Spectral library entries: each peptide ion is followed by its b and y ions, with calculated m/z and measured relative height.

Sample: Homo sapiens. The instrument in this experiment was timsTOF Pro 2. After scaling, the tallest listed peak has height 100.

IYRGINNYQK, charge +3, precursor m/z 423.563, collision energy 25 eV
275.171  90% (y2),
433.256  68% (b3),
438.235  50% (y3),
490.277  83% (b4),
552.278  71% (y4),
578.299  93% (y9 2+),
603.361  65% (b5),
717.404  100% (b6)

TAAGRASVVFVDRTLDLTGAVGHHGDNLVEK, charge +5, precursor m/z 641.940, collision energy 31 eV
456.233  31% (y8 2+),
528.289  31% (b6),
553.273  39% (y10 2+),
602.351  16% (y5),
602.807  32% (y11 2+),
615.321  34% (b7),
638.326  64% (y12 2+),
666.836  86% (y13 2+),
714.389  67% (b8),
716.389  36% (b14 2+),
717.360  100% (y14 2+),
717.378  64% (y6),
772.931  4% (b15 2+),
773.902  24% (y15 2+),
774.399  20% (y7),
813.458  23% (b9),
830.444  44% (b16 2+),
831.416  48% (y16 2+),
887.958  41% (y17 2+),
1048.517  27% (y9),
1051.074  18% (b21 2+),
1105.538  42% (y10),
1204.607  12% (y11),
1302.667  24% (b26 2+)

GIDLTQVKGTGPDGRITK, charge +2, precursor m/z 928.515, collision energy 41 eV
574.367  100% (y5),
727.398  92% (b7),
843.468  81% (y8),
944.516  57% (y9),
1001.537  44% (y10),
1228.701  42% (y12),
1339.685  85% (b14)

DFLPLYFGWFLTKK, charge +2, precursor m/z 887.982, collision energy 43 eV
263.103  72% (b2),
275.208  69% (y2),
376.187  100% (b3),
376.255  20% (y3),
473.239  61% (b4),
489.340  68% (y4),
586.324  32% (b5),
636.408  78% (y5),
749.387  42% (b6),
822.487  42% (y6),
879.509  30% (y7),
896.455  43% (b7),
953.477  32% (b8),
1026.577  85% (y8),
1139.556  14% (b9),
1189.641  52% (y9),
1302.724  30% (y10),
1399.708  9% (b11),
1399.777  48% (y11)

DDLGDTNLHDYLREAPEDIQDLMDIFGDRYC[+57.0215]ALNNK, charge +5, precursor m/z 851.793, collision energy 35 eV
344.145  49% (b3),
375.199  61% (y3),
516.194  34% (b5),
559.320  36% (y5),
577.275  77% (y9 2+),
605.785  23% (y10 2+),
617.241  35% (b6),
679.320  55% (y11 2+),
735.862  50% (y12 2+),
793.375  72% (y13 2+),
844.368  36% (b8),
858.895  68% (y14 2+),
864.895  49% (b15 2+),
913.421  25% (b16 2+),
915.437  100% (y15 2+),
972.951  54% (y16 2+),
977.943  47% (b17 2+),
981.427  46% (b9),
1035.456  98% (b18 2+),
1036.980  38% (y17 2+),
1091.998  94% (b19 2+),
1093.522  42% (y18 2+),
1151.036  26% (y19 2+),
1156.027  46% (b20 2+),
1213.541  33% (b21 2+),
1215.557  52% (y20 2+),
1264.083  51% (y21 2+),
1270.083  52% (b22 2+),
1357.632  16% (y11),
1393.116  31% (b24 2+)

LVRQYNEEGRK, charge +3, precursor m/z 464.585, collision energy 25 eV
213.160  100% (b2),
360.235  23% (y3),
489.278  65% (y4),
497.319  43% (b4),
590.297  65% (y9 2+),
618.321  65% (y5),
639.831  76% (y10 2+),
660.383  43% (b5),
732.363  52% (y6),
774.426  39% (b6),
903.468  40% (b7)

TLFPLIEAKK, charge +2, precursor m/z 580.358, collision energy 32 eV
215.139  11% (b2),
275.208  12% (y2),
346.245  12% (y3),
362.207  10% (b3),
459.260  9% (b4),
475.287  12% (y4),
588.372  9% (y5),
701.456  18% (y6),
798.508  100% (y7),
814.471  8% (b7),
885.508  5% (b8),
945.577  54% (y8),
1013.603  4% (b9),
1058.661  7% (y9)

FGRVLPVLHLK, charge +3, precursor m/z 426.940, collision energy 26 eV
260.197  25% (y2),
335.705  75% (b6 2+),
353.734  34% (y6 2+),
361.198  34% (b3),
397.256  40% (y3),
460.267  85% (b4),
510.311  32% (b9 2+),
510.340  48% (y4),
566.372  29% (y10 2+),
573.351  100% (b5),
609.408  54% (y5),
706.461  28% (y6),
769.472  20% (b7),
882.556  33% (b8)

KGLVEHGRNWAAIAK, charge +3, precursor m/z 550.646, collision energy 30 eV
299.208  65% (b3),
562.310  65% (y10 2+),
624.833  100% (b11 2+),
659.388  33% (y6),
660.352  86% (b12 2+),
716.894  76% (b13 2+),
732.907  99% (y13 2+),
752.413  80% (b14 2+),
761.418  54% (y14 2+),
1177.623  27% (b10)

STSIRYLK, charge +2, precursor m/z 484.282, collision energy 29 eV
545.304  72% (b5),
579.361  60% (y4),
692.445  100% (y5),
708.367  72% (b6),
779.477  86% (y6),
821.452  62% (b7),
880.525  46% (y7)

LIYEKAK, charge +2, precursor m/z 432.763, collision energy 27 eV
218.150  28% (y2),
346.245  24% (y3),
475.287  46% (y4),
638.351  100% (y5),
751.435  58% (y6)